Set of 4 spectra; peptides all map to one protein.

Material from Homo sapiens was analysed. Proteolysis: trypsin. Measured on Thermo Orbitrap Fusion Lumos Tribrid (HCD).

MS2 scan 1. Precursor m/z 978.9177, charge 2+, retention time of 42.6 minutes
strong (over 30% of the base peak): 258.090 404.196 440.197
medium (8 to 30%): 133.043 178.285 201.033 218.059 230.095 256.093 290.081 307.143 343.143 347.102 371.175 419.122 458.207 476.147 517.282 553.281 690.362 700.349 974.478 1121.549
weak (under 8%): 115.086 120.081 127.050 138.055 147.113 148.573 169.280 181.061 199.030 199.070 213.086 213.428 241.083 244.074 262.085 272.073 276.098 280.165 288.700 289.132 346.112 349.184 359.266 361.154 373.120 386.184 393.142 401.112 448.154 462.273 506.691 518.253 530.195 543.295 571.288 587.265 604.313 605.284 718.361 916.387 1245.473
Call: GC[+57.0215]EEC[+57.0215]TVFPC[+57.0215]LSIPC[+57.0215]K
Confidence in the match: confident, 99%
Annotation: 120.081 -> F immonium, 133.043 -> C(cam) immonium, 147.113 -> y1, 218.059 -> b2, 289.132 -> y2-H2O, 307.143 -> y2, 343.143 -> int. C[+57.0215]TV-H2O, 347.102 -> b3, 361.154 -> int. C[+57.0215]TV, 371.175 -> int. PC[+57.0215]L, 386.184 -> y3-H2O, 401.112 -> int. C[+57.0215]EE-H2O, 404.196 -> y3, 419.122 -> int. C[+57.0215]EE, 458.207 -> int. PC[+57.0215]LS, 476.147 -> b4, 517.282 -> y4, 571.288 -> int. PC[+57.0215]LSI, 604.313 -> y5, 974.478 -> y8, 1121.549 -> y9

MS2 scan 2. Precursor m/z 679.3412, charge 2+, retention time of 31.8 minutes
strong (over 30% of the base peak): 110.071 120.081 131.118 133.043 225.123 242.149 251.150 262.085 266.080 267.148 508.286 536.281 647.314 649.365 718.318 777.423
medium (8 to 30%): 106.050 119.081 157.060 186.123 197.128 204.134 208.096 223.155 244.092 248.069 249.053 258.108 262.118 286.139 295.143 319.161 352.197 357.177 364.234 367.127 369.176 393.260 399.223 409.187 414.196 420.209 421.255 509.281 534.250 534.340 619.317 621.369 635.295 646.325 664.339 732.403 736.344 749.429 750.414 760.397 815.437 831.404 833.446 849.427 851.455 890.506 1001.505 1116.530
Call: LQDGLLHITTC[+57.0215]S
Confidence in the match: confident, 99%
Annotation: 106.050 -> y1, 110.071 -> H immonium, 133.043 -> C(cam) immonium, 225.123 -> b2-NH3, 242.149 -> b2, 248.069 -> y2-H2O, 266.080 -> y2, 286.139 -> int. DGL, 352.197 -> int. HIT, 357.177 -> b3, 364.234 -> int. LLH, 367.127 -> y3, 399.223 -> int. DGLL, 414.196 -> b4, 421.255 -> int. GLLH, 718.318 -> y6, 749.429 -> a7, 760.397 -> b7-NH3, 777.423 -> b7, 831.404 -> y7, 890.506 -> b8, 1001.505 -> y9, 1116.530 -> y10

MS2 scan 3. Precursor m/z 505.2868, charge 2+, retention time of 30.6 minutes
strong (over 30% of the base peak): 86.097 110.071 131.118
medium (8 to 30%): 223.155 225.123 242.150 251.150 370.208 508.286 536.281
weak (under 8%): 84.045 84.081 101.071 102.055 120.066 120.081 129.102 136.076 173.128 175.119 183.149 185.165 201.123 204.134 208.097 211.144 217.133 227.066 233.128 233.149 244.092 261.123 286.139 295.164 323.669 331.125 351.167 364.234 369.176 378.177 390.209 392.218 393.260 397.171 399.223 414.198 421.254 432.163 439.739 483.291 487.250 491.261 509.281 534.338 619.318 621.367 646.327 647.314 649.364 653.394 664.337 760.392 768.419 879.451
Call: LQDGLLHIT
Confidence in the match: confident, 99%
Annotation: 84.045 -> Q-NH3 immonium, 86.097 -> L/I immonium, 101.071 -> Q immonium, 102.055 -> y1-H2O, 110.071 -> H immonium, 120.066 -> y1, 223.155 -> int. LH-CO, 225.123 -> b2-NH3, 233.149 -> y2, 242.150 -> b2, 244.092 -> int. QD, 251.150 -> int. LH, 286.139 -> int. DGL, 364.234 -> int. LLH, 370.208 -> y3, 397.171 -> b4-NH3, 399.223 -> int. DGLL, 414.198 -> b4, 421.254 -> int. GLLH, 439.739 -> y8-H2O(2+), 483.291 -> y4, 653.394 -> y6, 760.392 -> b7-NH3, 768.419 -> y7, 879.451 -> y8-NH3

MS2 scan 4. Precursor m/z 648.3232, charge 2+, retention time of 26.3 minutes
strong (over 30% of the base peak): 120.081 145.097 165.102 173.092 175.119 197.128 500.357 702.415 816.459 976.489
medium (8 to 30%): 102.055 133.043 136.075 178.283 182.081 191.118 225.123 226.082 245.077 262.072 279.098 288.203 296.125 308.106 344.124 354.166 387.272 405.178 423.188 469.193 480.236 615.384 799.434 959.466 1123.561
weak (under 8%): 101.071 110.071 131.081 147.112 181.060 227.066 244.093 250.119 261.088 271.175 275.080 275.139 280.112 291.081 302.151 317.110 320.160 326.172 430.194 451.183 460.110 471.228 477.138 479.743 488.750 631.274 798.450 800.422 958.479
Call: TAFC[+57.0215]NSDLVIR
Confidence in the match: confident, 99%
Annotation: 120.081 -> F immonium, 133.043 -> C(cam) immonium, 145.097 -> a2, 173.092 -> b2, 175.119 -> y1, 271.175 -> y2-NH3, 275.080 -> int. C[+57.0215]N, 280.112 -> int. FC[+57.0215]-CO, 288.203 -> y2, 302.151 -> b3-H2O, 308.106 -> int. FC[+57.0215], 317.110 -> int. NSD, 320.160 -> b3, 387.272 -> y3, 430.194 -> int. NSDL, 477.138 -> int. C[+57.0215]NSD, 479.743 -> y8-H2O(2+), 480.236 -> y8-NH3(2+), 488.750 -> y8(2+), 500.357 -> y4, 615.384 -> y5, 702.415 -> y6, 798.450 -> y7-H2O, 799.434 -> y7-NH3, 816.459 -> y7, 958.479 -> y8-H2O, 959.466 -> y8-NH3, 976.489 -> y8, 1123.561 -> y9

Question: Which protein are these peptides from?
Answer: Metalloproteinase inhibitor 1 (TIMP1, P01033).

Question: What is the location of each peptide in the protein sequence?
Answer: TAFCNSDLVIR (33-43), LQDGLLHIT (112-120), LQDGLLHITTCS (112-123), GCEECTVFPCLSIPCK (146-161).

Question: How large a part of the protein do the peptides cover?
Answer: Residues covered: 39; residues in the protein: 207; coverage: 19%.